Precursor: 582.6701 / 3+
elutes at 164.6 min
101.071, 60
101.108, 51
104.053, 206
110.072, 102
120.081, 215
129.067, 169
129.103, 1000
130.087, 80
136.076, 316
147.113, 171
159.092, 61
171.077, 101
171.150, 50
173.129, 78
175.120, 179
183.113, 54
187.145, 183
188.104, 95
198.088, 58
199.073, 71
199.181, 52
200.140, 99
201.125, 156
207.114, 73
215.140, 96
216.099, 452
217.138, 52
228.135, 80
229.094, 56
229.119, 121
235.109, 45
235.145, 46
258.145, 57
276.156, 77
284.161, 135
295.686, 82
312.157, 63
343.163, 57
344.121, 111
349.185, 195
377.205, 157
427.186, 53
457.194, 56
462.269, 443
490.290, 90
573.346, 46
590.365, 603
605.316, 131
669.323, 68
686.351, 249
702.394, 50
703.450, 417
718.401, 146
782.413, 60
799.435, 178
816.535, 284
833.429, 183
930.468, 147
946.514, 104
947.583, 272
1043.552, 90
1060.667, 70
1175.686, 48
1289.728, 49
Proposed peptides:
1. KTLNNDIMLIKLSSR (99%)
PTMs: none
Chemical formula: C75H136N22O23S
Calculated mass: 1744.9869 Da
Precursor error: +0.9 ppm
Matched intensity: 51%
Bonds covered: 11 of 14
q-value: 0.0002
Measured neutral mass: 1744.988 Da
Matched peaks: 175.120 -> y1 | 349.185 -> y3 | 462.269 -> y4 | 590.365 -> y5 | 295.686 -> y5++ | 703.450 -> y6 | 816.535 -> y7 | 947.583 -> y8 | 1060.667 -> y9 | 1175.686 -> y10 | 1289.728 -> y11 | 702.394 -> y12++ | 686.351 -> b6 | 799.435 -> b7 | 930.468 -> b8 | 1043.552 -> b9 | 669.323 -> b6-NH3 | 782.413 -> b7-NH3 | 101.108 -> a1 | 173.129 -> int LS-CO | 183.113 -> int LS-H2O | 187.145 -> int TL-CO | 200.140 -> int LN-CO | 201.125 -> int LS | 215.140 -> int TL | 228.135 -> int LN | 229.094 -> int NN | 229.119 -> int DI | 343.163 -> int NDI | 344.121 -> int NND | 104.053 -> immonium M

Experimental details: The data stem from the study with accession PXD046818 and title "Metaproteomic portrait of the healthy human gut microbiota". The protein sample was treated with trypsin for digestion. Spectra were recorded on orbitrap using HCD fragmentation.